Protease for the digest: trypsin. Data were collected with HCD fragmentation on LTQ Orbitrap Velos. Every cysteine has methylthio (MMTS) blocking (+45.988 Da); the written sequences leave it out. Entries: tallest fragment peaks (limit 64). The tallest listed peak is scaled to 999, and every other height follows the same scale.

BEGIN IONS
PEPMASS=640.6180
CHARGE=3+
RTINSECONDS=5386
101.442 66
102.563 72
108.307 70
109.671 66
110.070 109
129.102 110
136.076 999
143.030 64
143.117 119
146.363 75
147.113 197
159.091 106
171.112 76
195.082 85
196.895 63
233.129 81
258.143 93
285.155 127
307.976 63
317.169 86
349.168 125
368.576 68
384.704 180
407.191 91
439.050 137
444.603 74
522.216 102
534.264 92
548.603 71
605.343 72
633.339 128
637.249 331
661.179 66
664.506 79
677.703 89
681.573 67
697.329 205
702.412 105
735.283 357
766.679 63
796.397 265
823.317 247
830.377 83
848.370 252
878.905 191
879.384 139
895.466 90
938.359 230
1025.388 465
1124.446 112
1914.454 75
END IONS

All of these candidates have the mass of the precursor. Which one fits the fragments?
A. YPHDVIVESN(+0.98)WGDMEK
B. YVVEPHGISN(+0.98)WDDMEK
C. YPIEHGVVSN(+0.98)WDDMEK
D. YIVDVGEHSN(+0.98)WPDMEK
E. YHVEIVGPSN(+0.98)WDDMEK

C - YPIEHGVVSN(+0.98)WDDMEK. Counting the matched b and y ions gives 5 for A, 9 for B, 14 for C, 4 for D and 9 for E.

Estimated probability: 0.99
Marked peaks: {"147.113": "y(1)", "407.191": "y(3)", "522.216": "y(4)", "637.249": "y(5)", "823.317": "y(6)", "938.359": "y(7)", "1025.388": "y(8)", "1124.446": "y(9)", "830.377": "y(14)++", "878.905": "y(15)++", "697.329": "b(6)", "349.168": "b(6)++", "796.397": "b(7)", "895.466": "b(8)", "129.102": "y(1)-H2O", "258.143": "y(2)-H2O", "233.129": "a(2)", "534.264": "internal PIEHG", "110.070": "H immonium", "136.076": "Y immonium", "159.091": "W immonium"}